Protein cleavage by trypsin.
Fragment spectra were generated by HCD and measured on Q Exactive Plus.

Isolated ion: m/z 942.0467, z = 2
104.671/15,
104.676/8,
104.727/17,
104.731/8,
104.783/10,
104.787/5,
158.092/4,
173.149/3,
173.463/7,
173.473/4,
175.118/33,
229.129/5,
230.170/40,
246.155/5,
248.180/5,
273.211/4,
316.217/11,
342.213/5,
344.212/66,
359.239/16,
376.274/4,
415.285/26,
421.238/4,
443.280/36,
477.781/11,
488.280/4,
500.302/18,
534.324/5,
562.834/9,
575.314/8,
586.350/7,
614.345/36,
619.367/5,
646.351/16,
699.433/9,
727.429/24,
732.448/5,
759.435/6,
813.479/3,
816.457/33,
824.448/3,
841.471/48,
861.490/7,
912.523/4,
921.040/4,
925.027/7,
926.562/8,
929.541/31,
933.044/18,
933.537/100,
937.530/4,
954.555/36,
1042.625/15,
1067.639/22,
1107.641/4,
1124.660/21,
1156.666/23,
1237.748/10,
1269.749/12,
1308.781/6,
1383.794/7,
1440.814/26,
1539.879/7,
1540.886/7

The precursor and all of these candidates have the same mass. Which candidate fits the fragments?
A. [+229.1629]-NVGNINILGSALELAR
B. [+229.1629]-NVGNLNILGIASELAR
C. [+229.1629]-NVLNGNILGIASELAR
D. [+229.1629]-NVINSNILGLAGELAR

[+229.1629]-NVGNLNILGIASELAR, choice B.

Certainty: near certain
Explained peaks:
933.537,p-17^2
344.212,b(1)
841.471,b(6)
230.170,tag ion
954.555,b(7)
443.280,b(2)
614.345,b(4)
175.118,y(1)
816.457,y(8)
929.541,y(9)
415.285,a(2)
1440.814,y(14)
727.429,b(5)
1156.666,y(11)
1067.639,b(8)
1124.660,b(9)
500.302,b(3)
933.044,p-18^2
646.351,y(6)
359.239,y(3)
1042.625,y(10)
1269.749,y(12)
316.217,a(1)
1237.748,b(10)
699.433,a(5)
926.562,a(7)
575.314,y(5)
586.350,a(4)
1383.794,y(13)
1540.886,y(15) isotope
1539.879,y(15)
759.435,y(7)
1308.781,b(11)
229.129,y(2)-17
246.155,y(2)
342.213,y(3)-17
488.280,y(4)
1107.641,b(9)-17
937.530,b(7)-17
158.092,y(1)-17
824.448,b(6)-17
813.479,a(6)